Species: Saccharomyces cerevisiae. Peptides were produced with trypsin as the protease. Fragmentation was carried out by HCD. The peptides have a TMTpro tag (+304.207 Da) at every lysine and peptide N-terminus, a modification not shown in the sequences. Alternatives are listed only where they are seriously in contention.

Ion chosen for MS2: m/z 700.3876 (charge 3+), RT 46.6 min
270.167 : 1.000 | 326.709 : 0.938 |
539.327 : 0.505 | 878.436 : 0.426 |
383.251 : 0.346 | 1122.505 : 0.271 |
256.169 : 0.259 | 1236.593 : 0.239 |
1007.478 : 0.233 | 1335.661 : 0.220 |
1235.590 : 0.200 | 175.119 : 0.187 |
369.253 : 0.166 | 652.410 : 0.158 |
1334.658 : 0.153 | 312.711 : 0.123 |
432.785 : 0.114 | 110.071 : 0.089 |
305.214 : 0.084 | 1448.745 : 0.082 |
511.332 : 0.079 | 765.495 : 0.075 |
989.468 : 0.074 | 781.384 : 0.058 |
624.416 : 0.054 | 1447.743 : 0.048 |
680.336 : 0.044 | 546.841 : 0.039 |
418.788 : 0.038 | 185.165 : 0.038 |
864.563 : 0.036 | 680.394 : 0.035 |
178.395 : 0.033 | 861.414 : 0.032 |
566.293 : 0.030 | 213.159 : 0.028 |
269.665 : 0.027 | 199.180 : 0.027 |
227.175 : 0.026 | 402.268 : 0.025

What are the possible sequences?
PHLIVLDEPTNYLDR
Confidence: strong, 85%
Alternatives: PHLLVLDEPTNYLDR (very weak, 15%)
The sequence fits with Ile and with Leu.

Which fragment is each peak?
  175.12 y1
  566.29 y4
  680.34 y5
  781.38 y6
  878.44 y7
  1007.48 y8
  1122.51 y9
  1235.59 y10
  1334.66 y11
  1447.74 y12
  402.27 b1
  539.33 b2
  270.17 b2^2+
  652.41 b3
  326.71 b3^2+
  765.50 b4
  383.25 b4^2+
  864.56 b5
  432.79 b5^2+
  546.84 b7^2+
  861.41 y7-NH3
  989.47 y8-H2O
  511.33 a2
  624.42 a3
  185.17 internal IV-CO
  199.18 internal LI-CO
  213.16 internal IV
  227.18 internal LI
  110.07 imm H
  305.21 cleaved tag
  1236.59 y10 M+1
  1335.66 y11 M+1
  1448.75 y12 M+1

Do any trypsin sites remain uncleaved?
No missed sites.

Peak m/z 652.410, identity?
The signal at m/z 652.410 is annotated b3: the first 3 residues (PHL), charge 1+.

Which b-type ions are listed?
b1, b2, b3, b4, b5 and b7.

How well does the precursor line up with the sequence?
Theoretical m/z 700.3867; mass error +1.2 ppm.